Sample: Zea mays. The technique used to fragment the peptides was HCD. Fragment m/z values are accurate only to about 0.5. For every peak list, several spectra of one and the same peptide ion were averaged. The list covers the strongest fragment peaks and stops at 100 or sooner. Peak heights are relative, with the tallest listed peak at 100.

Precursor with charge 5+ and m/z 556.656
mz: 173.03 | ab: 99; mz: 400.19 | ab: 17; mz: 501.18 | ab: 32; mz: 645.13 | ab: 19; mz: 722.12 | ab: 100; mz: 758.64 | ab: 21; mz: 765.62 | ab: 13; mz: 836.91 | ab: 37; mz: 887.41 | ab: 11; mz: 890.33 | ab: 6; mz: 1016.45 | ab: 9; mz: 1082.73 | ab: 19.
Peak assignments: 173.03 = b2, 400.19 = y4, 501.18 = y5, 645.13 = y17³⁺, 722.12 = y20³⁺, 836.91 = y24³⁺ or b25³⁺, 887.41 = y8, 1016.45 = y9, 1082.73 = y20²⁺
Sequences that fit: {"ATVTDGAGSSGDKDEKEDEKEETAGPR": "90%"}
PTMs: none
Theoretical neutral mass: 2778.2428 Da
Bond coverage: 7 of 26